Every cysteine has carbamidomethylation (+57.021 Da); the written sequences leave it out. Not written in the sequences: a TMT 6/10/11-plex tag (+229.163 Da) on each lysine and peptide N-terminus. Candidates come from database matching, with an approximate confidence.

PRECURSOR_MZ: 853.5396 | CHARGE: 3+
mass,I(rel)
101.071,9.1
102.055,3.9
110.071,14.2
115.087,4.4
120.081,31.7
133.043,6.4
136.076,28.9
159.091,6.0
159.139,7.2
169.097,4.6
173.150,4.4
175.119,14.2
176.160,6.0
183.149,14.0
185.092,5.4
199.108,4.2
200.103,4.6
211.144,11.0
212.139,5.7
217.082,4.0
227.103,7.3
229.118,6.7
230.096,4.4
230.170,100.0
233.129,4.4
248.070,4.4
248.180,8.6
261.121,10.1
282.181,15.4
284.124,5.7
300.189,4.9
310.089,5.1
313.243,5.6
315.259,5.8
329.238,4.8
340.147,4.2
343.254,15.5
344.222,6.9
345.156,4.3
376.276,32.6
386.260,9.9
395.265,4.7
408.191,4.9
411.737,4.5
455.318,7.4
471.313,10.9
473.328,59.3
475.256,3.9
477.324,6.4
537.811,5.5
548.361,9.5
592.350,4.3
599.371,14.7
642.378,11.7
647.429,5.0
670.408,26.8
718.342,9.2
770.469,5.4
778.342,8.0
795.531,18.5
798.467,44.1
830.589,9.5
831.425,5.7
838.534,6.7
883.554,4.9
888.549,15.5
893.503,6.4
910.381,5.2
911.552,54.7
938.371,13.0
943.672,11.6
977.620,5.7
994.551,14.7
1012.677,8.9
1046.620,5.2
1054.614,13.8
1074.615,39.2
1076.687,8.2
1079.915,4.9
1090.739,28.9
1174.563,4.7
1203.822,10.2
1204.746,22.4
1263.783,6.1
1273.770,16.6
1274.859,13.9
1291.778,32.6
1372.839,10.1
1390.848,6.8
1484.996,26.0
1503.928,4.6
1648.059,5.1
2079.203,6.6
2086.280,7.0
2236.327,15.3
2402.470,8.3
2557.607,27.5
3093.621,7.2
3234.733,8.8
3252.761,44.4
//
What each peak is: 376.28 (y1), 473.33 (y2), 830.59 (y3), 943.67 (y4), 1090.74 (y5), 1203.82 (y6), 1274.86 (y7), 1485.00 (y9), 1648.06 (y10), 343.25 (b1), 471.31 (b2), 599.37 (b3), 670.41 (b4), 798.47 (b5), 911.55 (b6), 1074.62 (b7), 2086.28 (b14), 455.32 (y2-H2O), 315.26 (a1), 770.47 (a5), 883.55 (a6), 1046.62 (a7), 282.18 (int(PIA)), 395.27 (int(PIAI)), 101.07 (immonium Q), 120.08 (immonium F), 136.08 (immonium Y), 230.17 (cleaved tag)
Best match: LQQAQLYPIAIFIKPK
Match probability: 99%
Also possible: none close
Modifications: only the fixed ones; Chemical formula: C115[13C]12H207N24[15N]3O27; Monoisotopic mass: 2557.5968 Da; Matched intensity: 50%; Cleavages seen: 14 of 15; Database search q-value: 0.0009; From protein: Disks large homolog 3 (DLG3, Q92796); Location: 731-746; Protein's organism: Homo sapiens

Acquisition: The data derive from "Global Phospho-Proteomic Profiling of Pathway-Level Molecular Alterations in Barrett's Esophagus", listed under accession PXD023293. The sample material stems from Homo sapiens. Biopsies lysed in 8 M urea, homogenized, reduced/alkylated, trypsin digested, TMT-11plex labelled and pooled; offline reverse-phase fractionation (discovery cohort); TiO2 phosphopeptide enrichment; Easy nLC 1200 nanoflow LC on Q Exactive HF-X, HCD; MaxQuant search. Peptides were produced with trypsin as the protease. Instrument: Q Exactive HF-X. Fragment peaks have been charge-reduced to 1+ wherever their charge could be determined.